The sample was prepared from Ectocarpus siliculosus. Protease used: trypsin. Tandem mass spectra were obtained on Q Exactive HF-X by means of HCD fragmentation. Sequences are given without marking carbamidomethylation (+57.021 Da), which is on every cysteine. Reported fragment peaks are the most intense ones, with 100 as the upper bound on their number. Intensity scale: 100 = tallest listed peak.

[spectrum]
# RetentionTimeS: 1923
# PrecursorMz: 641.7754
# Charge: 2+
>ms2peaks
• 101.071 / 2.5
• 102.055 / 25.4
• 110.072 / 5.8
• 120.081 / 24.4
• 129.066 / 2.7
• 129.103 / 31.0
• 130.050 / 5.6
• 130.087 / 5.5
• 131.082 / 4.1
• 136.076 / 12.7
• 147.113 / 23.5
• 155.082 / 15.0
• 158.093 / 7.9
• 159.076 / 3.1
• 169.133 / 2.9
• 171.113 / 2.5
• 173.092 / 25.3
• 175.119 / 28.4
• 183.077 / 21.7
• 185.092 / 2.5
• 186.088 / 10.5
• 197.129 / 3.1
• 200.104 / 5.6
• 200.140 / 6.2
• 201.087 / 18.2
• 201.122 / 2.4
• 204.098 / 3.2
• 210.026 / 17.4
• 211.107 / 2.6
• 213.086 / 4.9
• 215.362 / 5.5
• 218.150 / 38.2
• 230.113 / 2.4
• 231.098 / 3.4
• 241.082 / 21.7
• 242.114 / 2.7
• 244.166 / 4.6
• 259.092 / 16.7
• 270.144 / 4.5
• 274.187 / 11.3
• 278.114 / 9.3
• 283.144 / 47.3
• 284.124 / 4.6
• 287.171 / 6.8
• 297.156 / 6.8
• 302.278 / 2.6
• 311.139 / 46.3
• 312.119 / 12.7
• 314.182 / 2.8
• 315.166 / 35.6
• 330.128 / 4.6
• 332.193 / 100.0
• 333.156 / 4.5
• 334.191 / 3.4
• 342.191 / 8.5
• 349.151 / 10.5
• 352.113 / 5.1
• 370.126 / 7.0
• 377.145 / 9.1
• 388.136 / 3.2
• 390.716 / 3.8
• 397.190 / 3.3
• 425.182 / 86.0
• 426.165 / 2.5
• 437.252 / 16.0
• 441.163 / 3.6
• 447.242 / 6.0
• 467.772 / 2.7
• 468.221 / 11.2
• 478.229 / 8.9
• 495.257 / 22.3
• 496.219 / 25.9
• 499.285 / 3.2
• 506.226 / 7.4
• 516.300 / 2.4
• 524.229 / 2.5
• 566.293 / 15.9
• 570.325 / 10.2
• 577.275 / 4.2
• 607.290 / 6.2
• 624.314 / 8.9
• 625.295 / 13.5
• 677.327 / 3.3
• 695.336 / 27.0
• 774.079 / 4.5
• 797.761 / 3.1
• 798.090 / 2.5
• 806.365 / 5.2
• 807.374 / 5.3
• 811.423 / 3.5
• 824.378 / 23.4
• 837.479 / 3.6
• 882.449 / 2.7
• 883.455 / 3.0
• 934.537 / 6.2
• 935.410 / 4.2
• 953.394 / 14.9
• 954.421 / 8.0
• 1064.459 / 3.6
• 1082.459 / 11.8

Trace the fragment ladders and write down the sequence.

The precursor's neutral mass is 1281.536 Da, given m/z 641.7754 and charge 2+.

y series, read from the C-terminus, starting from water plus a proton (19.018):
y1 175.119: +156.101 = R
y2 274.187: +99.068 = V
y3 437.252: +163.065 = Y
y4 566.293: +129.041 = E
y5 695.336: +129.043 = E
y6 824.378: +129.042 = E
y8 1082.459: +258.081 = tentatively E + E
From the last y ion to the whole peptide (MH+): 200.08 = possibly A + E (order not shown)

b series from the N-terminal end, starting value H+ (1.007):
b2 201.087: +200.080 = possibly A + E (order not shown)
b3 330.128: +129.041 = E

Across the two ladders, b 330.128 to the complement of y 824.378: 129.04 = E

So far the sequence reads {200.080}EEEEEYVR, with masses in place of the unread parts.

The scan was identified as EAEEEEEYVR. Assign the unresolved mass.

200.080 Da is EA, whose residues add up to 200.080.
Peptide mass: 1281.536 Da (calculated).

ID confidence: 99%
Marked peaks:
mz,ion
102.055,a1
136.076,imm. Y
158.093,y1-NH3
173.092,a2
175.119,y1
183.077,b2-H2O
201.087,b2
274.187,y2
312.119,b3-H2O
330.128,b3
370.126,internal EEE-H2O
388.136,internal EEE
437.252,y3
441.163,b4-H2O
566.293,y4
677.327,y5-H2O
695.336,y5
806.365,y6-H2O
807.374,y6-H2O isotope
824.378,y6
935.410,y7-H2O
1064.459,y8-H2O
1082.459,y8